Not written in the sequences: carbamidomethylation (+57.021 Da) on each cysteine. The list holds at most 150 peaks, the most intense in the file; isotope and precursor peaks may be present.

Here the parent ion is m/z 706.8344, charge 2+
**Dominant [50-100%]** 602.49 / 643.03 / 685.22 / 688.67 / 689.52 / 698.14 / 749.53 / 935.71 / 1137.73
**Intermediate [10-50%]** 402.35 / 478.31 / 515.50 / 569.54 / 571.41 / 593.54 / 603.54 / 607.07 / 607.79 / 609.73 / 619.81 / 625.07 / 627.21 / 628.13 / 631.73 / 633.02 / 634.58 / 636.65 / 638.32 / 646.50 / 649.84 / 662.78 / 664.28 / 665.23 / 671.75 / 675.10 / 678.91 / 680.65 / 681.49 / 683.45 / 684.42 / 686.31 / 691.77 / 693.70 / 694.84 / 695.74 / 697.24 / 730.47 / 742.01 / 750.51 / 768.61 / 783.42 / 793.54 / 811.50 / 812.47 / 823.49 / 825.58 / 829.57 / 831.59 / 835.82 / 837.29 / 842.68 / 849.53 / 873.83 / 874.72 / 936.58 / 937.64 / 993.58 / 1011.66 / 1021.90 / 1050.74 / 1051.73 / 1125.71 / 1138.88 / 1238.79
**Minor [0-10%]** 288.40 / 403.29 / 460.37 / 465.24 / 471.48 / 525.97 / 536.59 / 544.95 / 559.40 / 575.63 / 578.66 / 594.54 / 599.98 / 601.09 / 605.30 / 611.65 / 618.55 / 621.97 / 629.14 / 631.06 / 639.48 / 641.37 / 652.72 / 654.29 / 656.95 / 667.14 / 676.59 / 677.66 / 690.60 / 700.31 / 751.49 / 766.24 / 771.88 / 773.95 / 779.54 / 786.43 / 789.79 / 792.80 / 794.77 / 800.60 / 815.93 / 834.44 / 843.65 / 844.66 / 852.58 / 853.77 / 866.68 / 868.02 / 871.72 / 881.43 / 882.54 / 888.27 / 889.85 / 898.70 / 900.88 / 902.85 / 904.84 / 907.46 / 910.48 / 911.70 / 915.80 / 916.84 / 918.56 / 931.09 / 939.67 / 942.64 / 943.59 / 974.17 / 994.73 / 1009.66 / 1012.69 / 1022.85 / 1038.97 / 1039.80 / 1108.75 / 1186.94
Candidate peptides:
#1 AGFSDWM[Oxidation]SLNLR: very strong, 99%
Monoisotopic mass: 1411.6554 Da | Mass error: -0.8 ppm | Explained intensity: 34% | Backbone bonds with an ion: 10 of 11 | Neutral mass: 1411.654 Da
Fragment ions:
y2	288.40
y3	402.35
y4	515.50
y5	602.49
y6	749.53
y7	935.71
y8	1050.74
y8++	525.97
y9	1137.73
y10++	643.03
b5	478.31
b7	811.50
b9	1011.66
b10	1125.71
b11	1238.79
y7-NH3	918.56
b5-H2O	460.37
b6-H2O	646.50
b7-H2O	793.54
b9-H2O	993.58
prec-H2O++	698.14
y3 isotope	403.29
y5 isotope	603.54
y6 isotope	750.51
b7 isotope	812.47
y7 isotope	936.58
b9-H2O isotope	994.73
b9 isotope	1012.69
y8 isotope	1051.73
y9 isotope	1138.88

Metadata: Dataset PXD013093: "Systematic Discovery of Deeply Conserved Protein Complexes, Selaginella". Organism(s): Selaginella moellendorffii. Sample details: run type: fraction series; material: green tissue; extract: native protein extract, size exclusion chromatography; fraction: SEC fraction 30. Protein cleavage by trypsin. What were the spectra measured on? Orbitrap Fusion Lumos. Fragment tolerance: 0.5 m/z.